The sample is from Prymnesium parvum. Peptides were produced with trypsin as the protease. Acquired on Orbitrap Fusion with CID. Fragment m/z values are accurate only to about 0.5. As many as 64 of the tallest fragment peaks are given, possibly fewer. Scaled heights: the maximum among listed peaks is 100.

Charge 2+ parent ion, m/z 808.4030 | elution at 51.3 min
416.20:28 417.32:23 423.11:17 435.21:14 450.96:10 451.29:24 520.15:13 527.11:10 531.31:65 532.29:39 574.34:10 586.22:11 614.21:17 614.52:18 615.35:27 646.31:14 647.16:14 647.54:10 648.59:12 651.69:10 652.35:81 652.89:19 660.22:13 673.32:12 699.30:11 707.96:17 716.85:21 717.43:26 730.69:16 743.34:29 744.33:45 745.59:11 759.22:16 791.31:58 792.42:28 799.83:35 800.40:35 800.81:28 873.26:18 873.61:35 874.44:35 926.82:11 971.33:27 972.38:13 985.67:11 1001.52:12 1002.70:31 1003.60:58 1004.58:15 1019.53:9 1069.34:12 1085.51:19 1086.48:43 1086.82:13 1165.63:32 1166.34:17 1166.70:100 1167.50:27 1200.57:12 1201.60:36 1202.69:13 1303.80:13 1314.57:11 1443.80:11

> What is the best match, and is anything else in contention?
- ALEHYENIDDLKR (high)

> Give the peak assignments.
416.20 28 y3
417.32 23 none
423.11 17 none
435.21 14 none
450.96 10 none
451.29 24 b4
520.15 13 none
527.11 10 none
531.31 65 y4
532.29 39 none
574.34 10 none
586.22 11 none
614.21 17 b5
614.52 18 none
615.35 27 none
646.31 14 y5
647.16 14 none
647.54 10 none
648.59 12 none
651.69 10 none
652.35 81 none
652.89 19 none
660.22 13 none
673.32 12 none
699.30 11 none
707.96 17 none
716.85 21 none
717.43 26 none
730.69 16 none
743.34 29 b6
744.33 45 none
745.59 11 none
759.22 16 none
791.31 58 none
792.42 28 none
799.83 35 p-H2O++
800.40 35 none
800.81 28 none
873.26 18 none
873.61 35 y7
874.44 35 none
926.82 11 none
971.33 27 none
972.38 13 none
985.67 11 none
1001.52 12 none
1002.70 31 y8
1003.60 58 none
1004.58 15 none
1019.53 9 none
1069.34 12 none
1085.51 19 b9
1086.48 43 none
1086.82 13 none
1165.63 32 y9
1166.34 17 none
1166.70 100 none
1167.50 27 none
1200.57 12 b10
1201.60 36 none
1202.69 13 none
1303.80 13 none
1314.57 11 none
1443.80 11 none

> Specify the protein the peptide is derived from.
Clathrin heavy chain (AB1Y20_005212, A0AB34J4Q6), residues 27 to 39.

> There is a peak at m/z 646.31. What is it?
m/z 646.31 represents y5, namely the last 5 residues (DDLKR), charge 1+.